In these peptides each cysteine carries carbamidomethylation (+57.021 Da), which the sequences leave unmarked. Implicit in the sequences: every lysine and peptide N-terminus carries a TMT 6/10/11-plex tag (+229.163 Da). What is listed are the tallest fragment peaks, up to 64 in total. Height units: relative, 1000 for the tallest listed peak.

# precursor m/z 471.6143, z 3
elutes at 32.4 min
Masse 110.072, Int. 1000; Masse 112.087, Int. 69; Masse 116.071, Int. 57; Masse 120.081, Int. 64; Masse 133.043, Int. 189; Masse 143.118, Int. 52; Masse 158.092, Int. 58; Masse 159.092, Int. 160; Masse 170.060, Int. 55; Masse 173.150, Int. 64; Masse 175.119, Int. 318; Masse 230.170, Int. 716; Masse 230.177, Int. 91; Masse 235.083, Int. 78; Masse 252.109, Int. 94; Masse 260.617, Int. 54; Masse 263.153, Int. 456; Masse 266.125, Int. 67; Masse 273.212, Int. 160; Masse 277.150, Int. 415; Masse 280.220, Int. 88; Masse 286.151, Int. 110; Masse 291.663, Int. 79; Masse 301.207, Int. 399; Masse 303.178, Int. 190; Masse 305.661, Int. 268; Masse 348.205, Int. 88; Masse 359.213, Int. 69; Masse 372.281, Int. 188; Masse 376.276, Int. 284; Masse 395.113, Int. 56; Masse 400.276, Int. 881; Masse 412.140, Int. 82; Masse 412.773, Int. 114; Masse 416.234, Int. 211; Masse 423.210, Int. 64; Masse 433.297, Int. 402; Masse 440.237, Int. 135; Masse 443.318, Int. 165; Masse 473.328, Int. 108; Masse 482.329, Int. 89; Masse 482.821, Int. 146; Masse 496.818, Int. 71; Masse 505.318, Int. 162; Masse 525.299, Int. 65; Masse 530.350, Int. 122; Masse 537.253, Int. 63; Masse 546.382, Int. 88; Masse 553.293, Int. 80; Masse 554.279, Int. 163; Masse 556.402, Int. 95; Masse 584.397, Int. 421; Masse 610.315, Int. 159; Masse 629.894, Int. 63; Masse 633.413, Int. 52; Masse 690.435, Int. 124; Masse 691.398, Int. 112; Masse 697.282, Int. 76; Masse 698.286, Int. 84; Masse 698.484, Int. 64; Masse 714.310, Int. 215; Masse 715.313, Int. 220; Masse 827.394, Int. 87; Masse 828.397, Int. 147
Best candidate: EGHGLGSLGK - 0.99
Modifications: only the fixed ones; Chemical formula: C56[13C]8H107N15[15N]2O18; Theoretical neutral mass: 1411.8189 Da; Backbone bonds with an ion: 9 of 9; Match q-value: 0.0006; Protein: SURP and G-patch domain-containing protein 2 (SUGP2, Q8IX01); Species: Homo sapiens; Stretches of unproven order: none
What each peak is:
Masse 110.072, Int. 1000 (immonium H); Masse 112.087, Int. 69 (?); Masse 116.071, Int. 57 (?); Masse 120.081, Int. 64 (?); Masse 133.043, Int. 189 (?); Masse 143.118, Int. 52 (?); Masse 158.092, Int. 58 (?); Masse 159.092, Int. 160 (?); Masse 170.060, Int. 55 (?); Masse 173.150, Int. 64 (?); Masse 175.119, Int. 318 (?); Masse 230.170, Int. 716 (whole tag); Masse 230.177, Int. 91 (?); Masse 235.083, Int. 78 (?); Masse 252.109, Int. 94 (internal GHG); Masse 260.617, Int. 54 (?); Masse 263.153, Int. 456 (?); Masse 266.125, Int. 67 (?); Masse 273.212, Int. 160 (?); Masse 277.150, Int. 415 (b(3)++); Masse 280.220, Int. 88 (?); Masse 286.151, Int. 110 (?); Masse 291.663, Int. 79 (?); Masse 301.207, Int. 399 (?); Masse 303.178, Int. 190 (?); Masse 305.661, Int. 268 (b(4)++); Masse 348.205, Int. 88 (?); Masse 359.213, Int. 69 (b(1)+); Masse 372.281, Int. 188 (?); Masse 376.276, Int. 284 (y(1)+); Masse 395.113, Int. 56 (?); Masse 400.276, Int. 881 (?); Masse 412.140, Int. 82 (?); Masse 412.773, Int. 114 (?); Masse 416.234, Int. 211 (b(2)+); Masse 423.210, Int. 64 (?); Masse 433.297, Int. 402 (y(2)+); Masse 440.237, Int. 135 (?); Masse 443.318, Int. 165 (?); Masse 473.328, Int. 108 (?); Masse 482.329, Int. 89 (?); Masse 482.821, Int. 146 (?); Masse 496.818, Int. 71 (?); Masse 505.318, Int. 162 (?); Masse 525.299, Int. 65 (a(3)+); Masse 530.350, Int. 122 (?); Masse 537.253, Int. 63 (?); Masse 546.382, Int. 88 (y(3)+); Masse 553.293, Int. 80 (b(3)+); Masse 554.279, Int. 163 (?); Masse 556.402, Int. 95 (?); Masse 584.397, Int. 421 (?); Masse 610.315, Int. 159 (b(4)+); Masse 629.894, Int. 63 (?); Masse 633.413, Int. 52 (y(4)+); Masse 690.435, Int. 124 (y(5)+); Masse 691.398, Int. 112 (?); Masse 697.282, Int. 76 (?); Masse 698.286, Int. 84 (?); Masse 698.484, Int. 64 (?); Masse 714.310, Int. 215 (?); Masse 715.313, Int. 220 (?); Masse 827.394, Int. 87 (?); Masse 828.397, Int. 147 (?)
Likely co-fragmented peptide: AVAILCNHQR, 3+, precursor 470.93. Ions: y(1)+ 175.119, y(2)+ 303.178, b(2)+ 400.276, y(3)+ 440.237, y(4)+ 554.279, b(4)+ 584.397, y(5)+ 714.310, y(6)+ 827.394

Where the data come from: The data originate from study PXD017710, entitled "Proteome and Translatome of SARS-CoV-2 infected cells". This sample is of Homo sapiens origin. The sample: run type: fraction series; material: cells; fraction: 7. Peptides were generated by digestion with trypsin. Peptides were fragmented with HCD and the spectra were recorded on Q Exactive HF.